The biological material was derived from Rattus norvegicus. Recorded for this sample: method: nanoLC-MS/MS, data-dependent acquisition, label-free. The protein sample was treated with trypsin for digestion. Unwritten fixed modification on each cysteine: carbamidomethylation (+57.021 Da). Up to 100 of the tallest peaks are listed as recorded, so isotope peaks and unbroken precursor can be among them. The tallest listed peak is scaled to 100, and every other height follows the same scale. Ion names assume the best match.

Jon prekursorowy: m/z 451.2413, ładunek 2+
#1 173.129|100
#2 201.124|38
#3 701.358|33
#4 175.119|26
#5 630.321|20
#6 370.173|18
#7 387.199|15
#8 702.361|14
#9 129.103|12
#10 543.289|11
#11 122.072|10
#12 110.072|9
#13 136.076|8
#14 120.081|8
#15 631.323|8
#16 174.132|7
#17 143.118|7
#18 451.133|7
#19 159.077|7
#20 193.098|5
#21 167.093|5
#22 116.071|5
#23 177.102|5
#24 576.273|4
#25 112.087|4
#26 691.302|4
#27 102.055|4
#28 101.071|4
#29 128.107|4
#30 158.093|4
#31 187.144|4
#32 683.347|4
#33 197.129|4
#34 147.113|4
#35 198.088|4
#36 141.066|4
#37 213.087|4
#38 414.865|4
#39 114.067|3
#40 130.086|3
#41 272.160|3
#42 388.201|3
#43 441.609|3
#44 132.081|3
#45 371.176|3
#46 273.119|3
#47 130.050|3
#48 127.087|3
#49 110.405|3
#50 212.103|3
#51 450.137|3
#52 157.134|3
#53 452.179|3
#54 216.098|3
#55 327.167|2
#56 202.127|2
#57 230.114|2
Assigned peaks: 175.119 y1, 387.199 y3, 543.289 y5, 630.321 y6, 701.358 y7, 201.124 b2, 272.160 b3, 158.093 y1-NH3, 273.119 y2-NH3, 370.173 y3-NH3, 683.347 y7-H2O, 173.129 a2, 141.066 internal-AS-H2O, 159.077 internal-AS, 197.129 internal-VP, 198.088 internal-ASG-H2O, 213.087 internal-PD, 216.098 internal-ASG, 112.087 imm(R-NH3), 174.132 a2 M+1, 202.127 b2 M+1, 371.176 y3-NH3 M+1, 388.201 y3 M+1, 631.323 y6 M+1, 702.361 y7 M+1
Suggested sequence: SLASGVPDR
How sure: almost certain, 99%
Modified residues: none; Chemical formula: C37H64N12O14; Theoretical neutral mass: 900.4665 Da; Intensity explained: 70%; Bonds covered: 5 of 8; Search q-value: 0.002; Cleavage: one end was not made by the enzyme; Order taken from the database: S1-L2, G5-V6, P7-D8